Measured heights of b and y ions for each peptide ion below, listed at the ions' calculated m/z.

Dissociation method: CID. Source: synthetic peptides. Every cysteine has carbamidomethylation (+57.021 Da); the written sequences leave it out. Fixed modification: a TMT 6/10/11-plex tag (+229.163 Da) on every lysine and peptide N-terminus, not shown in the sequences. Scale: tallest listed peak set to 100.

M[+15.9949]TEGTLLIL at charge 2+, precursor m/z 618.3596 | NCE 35
245.19 25 y2
358.27 17 y3
377.21 17 b1
471.35 92 y4
572.40 33 y5
607.30 17 b3
878.45 25 b6
991.53 100 b7
1104.62 8 b8

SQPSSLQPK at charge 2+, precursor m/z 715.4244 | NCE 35
317.20 11 b1
376.28 11 y1
401.26 2 y5(2+)
444.77 10 y6(2+)
445.26 37 b2
473.33 100 y2
493.30 1 y7(2+)
557.33 3 y8(2+)
601.39 11 y3
629.35 8 b4
801.50 7 y5
829.46 20 b6
888.54 3 y6
957.52 75 b7
985.59 60 y7
1054.57 3 b8
1113.65 5 y8

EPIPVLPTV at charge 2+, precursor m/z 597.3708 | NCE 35
219.13 2 y2
316.19 55 y3
429.27 7 y4
569.35 11 b3
625.39 8 y6
765.47 9 b5
878.55 100 b6

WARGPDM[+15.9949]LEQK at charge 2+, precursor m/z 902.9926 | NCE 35
504.33 12 y2
893.50 50 y5
912.49 100 b6
1301.65 12 b9

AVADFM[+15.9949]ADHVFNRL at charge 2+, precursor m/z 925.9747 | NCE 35
301.21 5 b1
400.28 10 b2
471.31 5 b3
549.31 5 y4
586.34 48 b4
733.41 10 b5
785.44 100 y6
860.43 24 b13(2+)
880.44 5 b6
1066.51 48 b8
1265.61 19 y10

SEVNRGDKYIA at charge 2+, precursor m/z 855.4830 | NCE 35
317.20 2 b1
446.24 7 b2
494.26 5 b7(2+)
545.31 3 b3
632.86 13 y9(2+)
659.36 6 b4
672.89 16 b8(2+)
697.39 2 y10(2+)
723.46 87 y4
754.42 45 b9(2+)
810.96 37 b10(2+)
815.46 7 b5
838.49 10 y5
872.48 2 b6
895.51 10 y6
987.51 100 b7
1051.61 2 y7
1165.65 3 y8
1264.72 5 y9
1393.76 2 y10

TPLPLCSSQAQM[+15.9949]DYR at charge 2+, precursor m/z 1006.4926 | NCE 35
331.22 54 b1
338.18 89 y2
428.27 5 b2
453.21 3 y3
507.72 3 y8(2+)
541.35 69 b3
600.24 5 y4
631.25 5 y10(2+)
638.41 3 b4
687.79 2 y11(2+)
728.30 10 y5
736.32 44 y12(2+)
751.49 16 b5
792.86 5 y13(2+)
799.34 15 y6
841.39 41 y14(2+)
911.52 18 b6
927.40 44 y7
998.55 8 b7
1014.43 10 y8
1085.59 15 b8
1101.46 18 y9
1213.64 16 b9
1261.49 20 y10
1284.68 15 b10
1374.58 3 y11
1412.74 15 b11
1471.63 75 y12
1559.78 3 b12
1584.71 5 y13
1674.80 79 b13
1681.77 100 y14
1837.87 16 b14

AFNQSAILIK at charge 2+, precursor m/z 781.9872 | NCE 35
301.21 26 b1
376.28 100 y1
448.28 28 b2
489.36 67 y2
562.32 34 b3
602.44 95 y3
690.38 51 b4
715.53 48 y4
786.57 18 y5
848.45 86 b6
873.60 56 y6
961.53 99 b7
1001.66 22 y7
1074.61 95 b8
1115.70 34 y8
1187.70 70 b9
1262.77 34 y9

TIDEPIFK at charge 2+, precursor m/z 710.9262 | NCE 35
331.22 12 b1
376.28 13 y1
444.30 8 b2
523.34 21 y2
559.33 100 b3
636.43 4 y3
688.37 42 b4
733.48 57 y4
785.42 3 b5
862.52 55 y5
898.51 9 b6
977.55 16 y6
1045.58 6 b7
1090.63 10 y7

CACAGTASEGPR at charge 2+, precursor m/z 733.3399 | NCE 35
272.17 4 y2
329.19 77 y3
359.18 4 y7(2+)
390.20 36 b1
458.24 8 y4
461.24 28 b2
503.22 5 y10(2+)
538.74 3 y11(2+)
545.27 16 y5
616.30 22 y6
621.27 33 b3
692.31 78 b4
717.35 27 y7
749.33 13 b5
774.37 41 y8
845.41 40 y9
850.37 33 b6
921.41 38 b7
1005.44 56 y10
1008.44 30 b8
1076.48 59 y11
1137.49 100 b9
1194.51 29 b10
1291.56 9 b11

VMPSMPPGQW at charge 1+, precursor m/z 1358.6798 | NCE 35
460.28 17 b2
487.23 4 y4
557.33 2 b3
584.28 100 y5
644.36 28 b4
715.32 7 y6
775.40 96 b5
872.46 10 b6
899.41 41 y8
969.51 1 b7
1026.53 7 b8
1030.45 21 y9
1154.59 68 b9

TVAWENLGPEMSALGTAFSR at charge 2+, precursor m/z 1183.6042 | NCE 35
331.22 2 b1
409.22 2 y3
430.29 22 b2
480.26 3 y4
501.32 28 b3
581.30 4 y5
638.33 12 y6
687.40 24 b4
751.41 9 y7
816.45 42 b5
822.45 9 y8
840.41 2 y16(2+)
909.48 16 y9
930.49 55 b6
1018.50 4 y19(2+)
1040.52 35 y10
1043.57 68 b7
1100.59 37 b8
1169.56 2 y11
1266.61 44 y12
1323.64 100 y13
1326.69 18 b10
1436.72 30 y14
1457.73 8 b11
1544.76 5 b12
1550.76 35 y15
1615.80 5 b13
1679.81 25 y16
1728.88 9 b14
1785.90 1 b15
1865.89 20 y17
1886.95 3 b16
1936.92 22 y18
1957.99 2 b17

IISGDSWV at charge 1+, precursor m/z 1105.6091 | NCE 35
343.25 9 b1
456.34 15 b2
543.37 10 b3
600.39 6 b4
715.42 100 b5
763.36 3 y7
802.45 36 b6
988.53 52 b7